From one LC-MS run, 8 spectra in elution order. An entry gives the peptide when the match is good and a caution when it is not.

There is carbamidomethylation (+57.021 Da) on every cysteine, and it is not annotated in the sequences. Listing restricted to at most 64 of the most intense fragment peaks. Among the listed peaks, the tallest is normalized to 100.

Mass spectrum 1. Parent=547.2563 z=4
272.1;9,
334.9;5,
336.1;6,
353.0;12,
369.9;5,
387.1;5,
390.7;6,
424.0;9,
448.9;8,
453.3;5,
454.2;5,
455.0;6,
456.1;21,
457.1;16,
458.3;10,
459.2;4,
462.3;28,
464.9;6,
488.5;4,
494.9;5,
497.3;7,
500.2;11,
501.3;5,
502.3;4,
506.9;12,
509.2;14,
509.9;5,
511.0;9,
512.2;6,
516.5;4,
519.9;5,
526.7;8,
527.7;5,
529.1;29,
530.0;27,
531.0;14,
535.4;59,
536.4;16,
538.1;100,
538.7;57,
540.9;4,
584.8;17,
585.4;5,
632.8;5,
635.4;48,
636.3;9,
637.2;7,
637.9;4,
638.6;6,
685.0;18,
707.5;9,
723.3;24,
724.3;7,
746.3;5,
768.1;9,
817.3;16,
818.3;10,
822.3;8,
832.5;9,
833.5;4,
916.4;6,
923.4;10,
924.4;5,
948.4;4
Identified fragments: y10++ at 535.4 | y12++ at 635.4 | y4 at 456.1 | y13++ at 685.0 | y11++ at 584.8 | b7 at 817.3 | y9++ at 506.9 | b7 13C at 818.3 | y12+++ at 424.0 | b8 at 916.4 | b3 at 387.1 | b6 at 746.3
Matches: {"CLLDDEAVTVGGTCHTHATK at M+1": 0.99}
Monoisotopic mass: 2183.9940 Da
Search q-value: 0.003

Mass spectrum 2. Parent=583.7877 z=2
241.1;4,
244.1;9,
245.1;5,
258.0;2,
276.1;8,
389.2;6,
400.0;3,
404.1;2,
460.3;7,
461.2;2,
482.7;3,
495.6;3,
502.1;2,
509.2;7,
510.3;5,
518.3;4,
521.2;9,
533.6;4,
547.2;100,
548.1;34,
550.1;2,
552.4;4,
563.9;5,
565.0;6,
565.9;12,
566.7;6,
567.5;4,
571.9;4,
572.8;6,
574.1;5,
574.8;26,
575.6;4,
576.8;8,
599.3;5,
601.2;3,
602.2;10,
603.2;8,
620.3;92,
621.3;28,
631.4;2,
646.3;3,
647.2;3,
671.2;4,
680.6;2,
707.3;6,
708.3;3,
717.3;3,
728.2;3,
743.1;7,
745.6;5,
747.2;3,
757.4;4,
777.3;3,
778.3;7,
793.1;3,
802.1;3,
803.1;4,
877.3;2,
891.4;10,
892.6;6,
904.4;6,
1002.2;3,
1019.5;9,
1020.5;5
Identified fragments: y5 at 547.2 | b6 at 620.3 | y5 13C at 548.1 | b6 13C at 621.3 | precursor-H2O++ at 574.8 | y9 or b9 at 891.4 | b6-H2O at 602.2 | b5 at 521.2 | y10 or b10 at 1019.5 | y2 or b2 at 276.1 | b8 at 778.3 | y4 at 460.3 | b7 at 707.3 | y3 at 389.2 | y6 at 646.3 | b7 13C at 708.3 | y7 at 717.3 | y4 13C at 461.2
Matches: {"FQSSAVSALQE": 0.99}
Monoisotopic mass: 1165.5615 Da
Precursor error: -0.6 ppm
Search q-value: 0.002

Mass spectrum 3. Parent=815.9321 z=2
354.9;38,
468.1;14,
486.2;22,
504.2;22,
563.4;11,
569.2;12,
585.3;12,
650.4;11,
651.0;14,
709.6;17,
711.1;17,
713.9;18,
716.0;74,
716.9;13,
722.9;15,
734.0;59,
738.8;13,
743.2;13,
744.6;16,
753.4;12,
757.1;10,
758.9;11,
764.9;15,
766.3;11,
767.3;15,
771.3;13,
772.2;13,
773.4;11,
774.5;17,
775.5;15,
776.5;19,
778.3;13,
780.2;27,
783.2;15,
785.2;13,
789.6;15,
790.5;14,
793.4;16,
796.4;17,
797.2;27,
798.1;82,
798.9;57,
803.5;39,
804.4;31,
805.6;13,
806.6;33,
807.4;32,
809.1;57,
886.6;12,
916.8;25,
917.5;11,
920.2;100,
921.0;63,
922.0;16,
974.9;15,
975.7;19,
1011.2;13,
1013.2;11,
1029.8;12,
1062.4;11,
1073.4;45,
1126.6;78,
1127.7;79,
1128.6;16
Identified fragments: no ion series assigned
Matches: none found

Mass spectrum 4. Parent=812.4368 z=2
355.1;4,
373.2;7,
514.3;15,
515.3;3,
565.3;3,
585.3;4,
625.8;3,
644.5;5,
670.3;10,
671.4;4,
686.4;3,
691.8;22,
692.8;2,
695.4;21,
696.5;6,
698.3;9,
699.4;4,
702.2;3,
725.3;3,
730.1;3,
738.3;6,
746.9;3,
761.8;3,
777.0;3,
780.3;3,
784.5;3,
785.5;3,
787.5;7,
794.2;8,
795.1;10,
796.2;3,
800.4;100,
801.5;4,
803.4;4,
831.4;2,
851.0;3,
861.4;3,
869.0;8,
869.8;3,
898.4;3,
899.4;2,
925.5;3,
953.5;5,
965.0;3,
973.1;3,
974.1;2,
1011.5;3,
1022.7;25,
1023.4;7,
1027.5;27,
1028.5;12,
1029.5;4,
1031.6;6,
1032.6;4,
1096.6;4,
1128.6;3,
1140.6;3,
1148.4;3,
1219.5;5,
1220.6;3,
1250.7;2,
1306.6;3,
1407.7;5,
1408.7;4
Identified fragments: a10 at 1022.7 | y12++ at 691.8 | y6 at 670.3 | y3 at 373.2 | b9 at 953.5 | y6 13C at 671.4 | y3-H2O at 355.1 | y8 at 898.4 | y10 at 1140.6 | b7 at 725.3 | y9 at 1011.5 | b12 at 1250.7
Matches: {"ALGQLELDLPEAPEK at M+1": 0.60, "something else": 0.40}

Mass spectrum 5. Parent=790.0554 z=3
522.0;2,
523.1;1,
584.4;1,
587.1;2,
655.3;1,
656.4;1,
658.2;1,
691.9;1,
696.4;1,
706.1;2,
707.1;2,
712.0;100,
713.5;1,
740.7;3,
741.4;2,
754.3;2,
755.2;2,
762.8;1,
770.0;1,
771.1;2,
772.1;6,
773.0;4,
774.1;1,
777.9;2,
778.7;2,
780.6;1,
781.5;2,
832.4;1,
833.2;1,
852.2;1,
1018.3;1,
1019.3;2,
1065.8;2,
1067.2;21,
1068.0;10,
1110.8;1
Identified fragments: y20+++ at 712.0 | y20++ at 1067.2 | y21+++ at 740.7
Matches: {"FSPGDSLVFSYSPAHDVVEVSK at M+1": 0.60, "something else": 0.40}

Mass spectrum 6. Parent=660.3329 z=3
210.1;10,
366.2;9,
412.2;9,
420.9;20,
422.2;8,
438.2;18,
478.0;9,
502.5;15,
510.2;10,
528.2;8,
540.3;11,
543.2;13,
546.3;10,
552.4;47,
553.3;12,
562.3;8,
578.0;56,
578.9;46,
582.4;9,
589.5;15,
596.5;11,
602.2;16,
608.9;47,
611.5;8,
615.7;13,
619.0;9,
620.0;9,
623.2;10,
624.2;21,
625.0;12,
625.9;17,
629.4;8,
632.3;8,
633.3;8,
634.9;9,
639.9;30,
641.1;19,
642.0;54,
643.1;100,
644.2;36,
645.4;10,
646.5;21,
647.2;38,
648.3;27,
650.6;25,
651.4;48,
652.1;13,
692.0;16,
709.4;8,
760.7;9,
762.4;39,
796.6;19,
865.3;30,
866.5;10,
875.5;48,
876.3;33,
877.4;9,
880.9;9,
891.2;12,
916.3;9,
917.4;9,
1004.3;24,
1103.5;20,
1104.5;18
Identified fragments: y8 at 875.5 | b10++ at 552.4 | b11++ at 608.9 | y7 at 762.4 | y6 at 647.2 | y8 13C at 876.3 | y16++ at 865.3 | b10 at 1103.5 | y8++ at 438.2 | b10-H2O++ or b5-NH3 at 543.2 | b16++ at 880.9 | b17++ or y17++ at 916.3
Matches: {"FTPVDDTDLVIDPNFAAK at M+1": 0.99}
Monoisotopic mass: 1976.9731 Da
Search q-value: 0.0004

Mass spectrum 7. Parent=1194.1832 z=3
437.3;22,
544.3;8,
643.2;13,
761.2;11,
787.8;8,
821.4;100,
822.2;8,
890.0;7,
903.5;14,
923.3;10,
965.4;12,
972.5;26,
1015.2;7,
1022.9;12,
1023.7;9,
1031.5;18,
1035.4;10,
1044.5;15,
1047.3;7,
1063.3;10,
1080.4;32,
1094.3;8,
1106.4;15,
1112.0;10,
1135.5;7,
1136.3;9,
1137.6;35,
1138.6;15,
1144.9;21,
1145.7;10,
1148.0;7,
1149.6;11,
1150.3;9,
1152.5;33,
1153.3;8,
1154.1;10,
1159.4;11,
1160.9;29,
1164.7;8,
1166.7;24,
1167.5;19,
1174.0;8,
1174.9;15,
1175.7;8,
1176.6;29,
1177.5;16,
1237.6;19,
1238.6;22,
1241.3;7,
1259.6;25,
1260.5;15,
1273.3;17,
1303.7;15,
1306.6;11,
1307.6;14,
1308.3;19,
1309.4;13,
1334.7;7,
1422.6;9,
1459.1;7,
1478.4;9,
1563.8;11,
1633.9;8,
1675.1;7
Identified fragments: y22++ at 1137.6 | y21++ at 1080.4 | b24++ at 1160.9 | y13 at 1259.6 | y24++ at 1237.6 | y20++ at 1031.5 | y25++ at 1273.3 | y13 13C at 1260.5 | b13 at 1106.4 | y9 at 903.5 | b15 at 1306.6 | y7 at 761.2 | b12 at 1035.4 | b35++ at 1675.1
Matches: {"GGGGMSAFDALAAAEDPDQDEDEAPASTAASELEAGR at M+1": 0.90}
Monoisotopic mass: 3578.5227 Da
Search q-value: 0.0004

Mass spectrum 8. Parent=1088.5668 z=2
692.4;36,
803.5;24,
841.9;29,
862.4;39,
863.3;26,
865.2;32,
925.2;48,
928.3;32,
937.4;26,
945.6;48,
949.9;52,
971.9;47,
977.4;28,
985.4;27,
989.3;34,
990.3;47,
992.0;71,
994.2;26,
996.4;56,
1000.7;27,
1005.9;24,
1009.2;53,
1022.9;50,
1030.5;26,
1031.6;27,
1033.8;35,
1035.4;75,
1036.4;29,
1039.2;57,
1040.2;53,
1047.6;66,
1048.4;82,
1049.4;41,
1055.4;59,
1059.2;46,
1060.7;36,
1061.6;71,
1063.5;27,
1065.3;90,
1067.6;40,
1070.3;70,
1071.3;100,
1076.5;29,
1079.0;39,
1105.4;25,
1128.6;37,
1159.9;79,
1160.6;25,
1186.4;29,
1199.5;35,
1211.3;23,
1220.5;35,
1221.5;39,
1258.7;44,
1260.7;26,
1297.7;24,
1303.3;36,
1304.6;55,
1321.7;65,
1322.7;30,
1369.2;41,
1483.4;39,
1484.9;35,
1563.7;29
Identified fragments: y9 at 1048.4 | y12 at 1321.7 | y9 13C at 1049.4 | precursor-H2O++ at 1079.0 | y7 at 862.4 | y5 at 692.4 | y11 at 1220.5 | y12 13C at 1322.7 | y9-NH3 at 1031.6 | y7 13C at 863.3 | y9-H2O at 1030.5 | b10-H2O at 937.4
Matches: {"VIVDEGAGLTGDVSAVEQFIR at M+1": 0.80, "something else": 0.20}

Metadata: The protease used was trypsin. Tandem mass spectra were obtained by CID. Fragment tolerance: 0.5 m/z.